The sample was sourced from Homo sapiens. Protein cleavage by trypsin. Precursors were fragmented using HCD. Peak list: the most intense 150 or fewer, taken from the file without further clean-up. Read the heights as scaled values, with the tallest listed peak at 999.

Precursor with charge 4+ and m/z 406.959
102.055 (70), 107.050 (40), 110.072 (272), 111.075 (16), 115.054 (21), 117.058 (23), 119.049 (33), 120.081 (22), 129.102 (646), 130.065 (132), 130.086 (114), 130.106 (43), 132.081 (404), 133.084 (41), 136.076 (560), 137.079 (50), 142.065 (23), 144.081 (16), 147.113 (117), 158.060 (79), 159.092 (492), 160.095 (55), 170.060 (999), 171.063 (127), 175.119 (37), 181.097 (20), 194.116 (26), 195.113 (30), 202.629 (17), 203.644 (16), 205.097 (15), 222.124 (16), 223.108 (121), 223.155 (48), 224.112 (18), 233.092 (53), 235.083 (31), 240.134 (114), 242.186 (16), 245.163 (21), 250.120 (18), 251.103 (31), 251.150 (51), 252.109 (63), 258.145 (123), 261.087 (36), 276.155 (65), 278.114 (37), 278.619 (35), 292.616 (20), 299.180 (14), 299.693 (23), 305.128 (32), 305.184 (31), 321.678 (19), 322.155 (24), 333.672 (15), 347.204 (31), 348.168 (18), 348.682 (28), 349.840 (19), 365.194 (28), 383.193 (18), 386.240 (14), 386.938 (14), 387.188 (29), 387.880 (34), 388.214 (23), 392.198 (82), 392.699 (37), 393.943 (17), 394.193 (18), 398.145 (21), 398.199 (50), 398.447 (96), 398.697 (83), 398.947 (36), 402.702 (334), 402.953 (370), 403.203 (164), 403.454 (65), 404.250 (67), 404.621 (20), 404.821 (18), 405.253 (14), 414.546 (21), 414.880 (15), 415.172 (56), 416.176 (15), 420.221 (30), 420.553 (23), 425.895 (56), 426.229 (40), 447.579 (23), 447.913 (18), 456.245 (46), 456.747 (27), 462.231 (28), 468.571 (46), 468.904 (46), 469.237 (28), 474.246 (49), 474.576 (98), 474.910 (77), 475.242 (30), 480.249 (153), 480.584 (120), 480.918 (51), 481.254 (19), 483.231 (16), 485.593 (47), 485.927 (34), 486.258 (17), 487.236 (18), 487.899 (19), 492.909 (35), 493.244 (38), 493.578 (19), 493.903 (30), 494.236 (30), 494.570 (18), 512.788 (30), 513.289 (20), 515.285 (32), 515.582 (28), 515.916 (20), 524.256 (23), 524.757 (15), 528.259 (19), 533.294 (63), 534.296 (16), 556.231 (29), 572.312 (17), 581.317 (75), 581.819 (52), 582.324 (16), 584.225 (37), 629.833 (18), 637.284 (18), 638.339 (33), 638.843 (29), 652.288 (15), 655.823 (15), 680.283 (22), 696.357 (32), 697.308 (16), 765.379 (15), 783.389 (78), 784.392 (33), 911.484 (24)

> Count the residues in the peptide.
12 residues long.

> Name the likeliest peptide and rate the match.
WYNHIKSYEKEK [99%]

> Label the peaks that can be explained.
[(102.06, "Imm-E"), (110.07, "Imm-H"), (111.08, "Imm-H+i"), (129.10, "y1-H2O"), (130.09, "y1-NH3"), (130.11, "y1-H2O+i"), (136.08, "Imm-Y"), (137.08, "Imm-Y+i"), (147.11, "y1"), (159.09, "Imm-W"), (160.10, "Imm-W+i"), (194.12, "y3-NH3²⁺"), (202.63, "y3²⁺"), (258.15, "y2-H2O"), (276.16, "y2"), (292.62, "b4-NH3²⁺"), (322.16, "a2"), (348.68, "y5²⁺"), (365.19, "int. NHI"), (383.19, "y6-H2O²⁺"), (386.24, "y3-H2O"), (387.19, "int. EKE"), (387.88, "y9³⁺"), (388.21, "y9³⁺+i"), (392.20, "y6²⁺"), (392.70, "y6²⁺+i"), (402.70, "parent-NH3⁴⁺"), (402.95, "parent-NH3⁴⁺+i"), (403.20, "parent-NH3⁴⁺+2i"), (403.45, "parent-NH3⁴⁺+3i"), (404.25, "y3"), (405.25, "y3+i"), (415.17, "int. YNH"), (416.18, "int. YNH+i"), (425.90, "y10³⁺"), (426.23, "y10³⁺+i"), (456.25, "y7²⁺"), (456.75, "y7²⁺+i"), (480.25, "y11³⁺"), (480.58, "y11³⁺+i"), (480.92, "y11³⁺+2i"), (481.25, "y11³⁺+3i"), (512.79, "y8²⁺"), (513.29, "y8²⁺+i"), (515.29, "y4-H2O"), (528.26, "int. YNHI"), (533.29, "y4"), (534.30, "y4+i"), (572.31, "y9-H2O²⁺"), (581.32, "y9²⁺"), (581.82, "y9²⁺+i"), (582.32, "y9²⁺+2i"), (584.23, "b4-NH3"), (638.34, "y10²⁺"), (638.84, "y10²⁺+i"), (696.36, "y5"), (697.31, "b5-NH3"), (765.38, "y6-H2O"), (783.39, "y6"), (784.39, "y6+i"), (911.48, "y7")]

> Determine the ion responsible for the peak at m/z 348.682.
The peak at m/z 348.682 is the ion y5²⁺, which here means the last 5 residues (YEKEK), charge 2+.

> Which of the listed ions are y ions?
y1, y2, y3, y4, y5, y6, y7, y8, y9, y10 and y11.